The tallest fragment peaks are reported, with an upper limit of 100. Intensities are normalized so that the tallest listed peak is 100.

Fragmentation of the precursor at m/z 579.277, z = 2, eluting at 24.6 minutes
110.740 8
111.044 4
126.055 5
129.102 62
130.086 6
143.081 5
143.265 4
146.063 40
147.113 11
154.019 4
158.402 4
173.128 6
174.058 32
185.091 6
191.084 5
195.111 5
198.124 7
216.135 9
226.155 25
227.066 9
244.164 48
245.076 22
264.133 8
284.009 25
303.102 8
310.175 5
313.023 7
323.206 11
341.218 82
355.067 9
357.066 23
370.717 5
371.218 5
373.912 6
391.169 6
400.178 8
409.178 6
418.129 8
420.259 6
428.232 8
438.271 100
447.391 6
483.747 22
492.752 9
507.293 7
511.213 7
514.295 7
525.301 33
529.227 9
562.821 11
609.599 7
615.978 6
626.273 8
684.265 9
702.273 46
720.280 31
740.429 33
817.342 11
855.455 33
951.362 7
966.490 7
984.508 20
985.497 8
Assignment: [Acetyl]-MEDSKSPPPK (99%)
Elemental formula: C49H80N12O18S
Explained intensity: 77%
Source protein: Regulation of nuclear pre-mRNA domain-containing protein 1B (RPRD1B, Q9NQG5)
Protein positions: 129-138
Order taken from the database: S4-K5
Ion assignments: 147.11 y1, 244.16 y2, 341.22 y3, 438.27 y4, 525.30 y5, 740.43 y7, 370.72 y7 2+, 855.46 y8, 428.23 y8 2+, 984.51 y9, 492.75 y9 2+, 174.06 b1, 303.10 b2, 418.13 b3, 720.28 b6, 817.34 b7, 409.18 b7 2+, 129.10 y1-H2O, 130.09 y1-NH3, 226.16 y2-H2O, 323.21 y3-H2O, 420.26 y4-H2O, 507.29 y5-H2O, 966.49 y9-H2O, 483.75 y9-H2O 2+, 702.27 b6-H2O, 146.06 a1, 185.09 int SP, 195.11 int PP, 198.12 int SK-H2O, 216.14 int SK, 227.07 int ED-H2O, 245.08 int ED

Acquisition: Sample species: Homo sapiens. Note that fragmentation was by HCD.